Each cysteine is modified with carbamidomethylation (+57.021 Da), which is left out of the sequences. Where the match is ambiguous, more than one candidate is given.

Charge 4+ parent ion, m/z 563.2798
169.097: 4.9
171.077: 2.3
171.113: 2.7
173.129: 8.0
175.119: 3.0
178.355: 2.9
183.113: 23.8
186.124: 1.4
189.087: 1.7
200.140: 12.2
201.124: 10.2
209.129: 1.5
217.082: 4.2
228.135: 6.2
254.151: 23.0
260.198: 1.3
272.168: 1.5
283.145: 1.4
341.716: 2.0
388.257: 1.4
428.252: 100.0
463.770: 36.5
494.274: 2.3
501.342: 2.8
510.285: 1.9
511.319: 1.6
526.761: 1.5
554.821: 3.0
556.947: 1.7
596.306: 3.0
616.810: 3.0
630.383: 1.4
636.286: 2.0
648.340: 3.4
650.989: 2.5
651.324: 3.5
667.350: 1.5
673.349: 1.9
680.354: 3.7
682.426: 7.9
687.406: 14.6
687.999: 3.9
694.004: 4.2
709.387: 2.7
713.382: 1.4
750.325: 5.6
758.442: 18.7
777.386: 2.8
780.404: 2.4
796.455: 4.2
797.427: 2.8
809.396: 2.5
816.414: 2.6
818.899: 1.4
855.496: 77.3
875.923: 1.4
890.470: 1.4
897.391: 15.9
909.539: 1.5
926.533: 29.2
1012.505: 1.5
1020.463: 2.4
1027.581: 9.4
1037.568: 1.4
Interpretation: AVESLNGHKFDDKEWYVGR
Match confidence: 90%
PTMs: none
Mass error: +1.6 ppm
Intensity explained: 6%
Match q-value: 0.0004
Source protein: Polyadenylate-binding protein 2 (PAB2, P42731)
Location: 271-289
Taxon: Arabidopsis thaliana
Observed mass: 2249.090 Da
Stretches of unproven order: A1-V2, S4-L5, G7-D11, D12-K13, Y16-G18
Fragment matches: 171.113 is b2, 175.119 is y1, 494.274 is y4, 526.761 is y8++, 596.306 is b6-H2O, 650.989 is y16+++, 651.324 is y16+++ iso1, 680.354 is y5, 694.004 is y17+++, 809.396 is y6, 818.899 is y13++, 875.923 is y14++
Probably mixed in: VTAPAGELQLK (2+), giving 201.124 is b2, 260.198 is y2, 388.257 is y3, 501.342 is y4, 630.383 is y5, 687.406 is y6, 758.442 is y7, 855.496 is y8, 926.533 is y9, 1027.581 is y10

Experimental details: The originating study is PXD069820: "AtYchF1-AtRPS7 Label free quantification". The sample was sourced from Arabidopsis thaliana. Label-free proteomics of Arabidopsis seedlings overexpressing AtYchF1 or AtRPS7 in their respective knockdown mutant backgrounds. Lines expressing interaction-deficient mutant forms are included to assess the functional significance of the YchF1–RPS7 interaction, with Columbia wild type as a control. Sample conditions: material: whole seedlings; time: 11 days old. Digested with trypsin. Instrument: Orbitrap Fusion Lumos, HCD.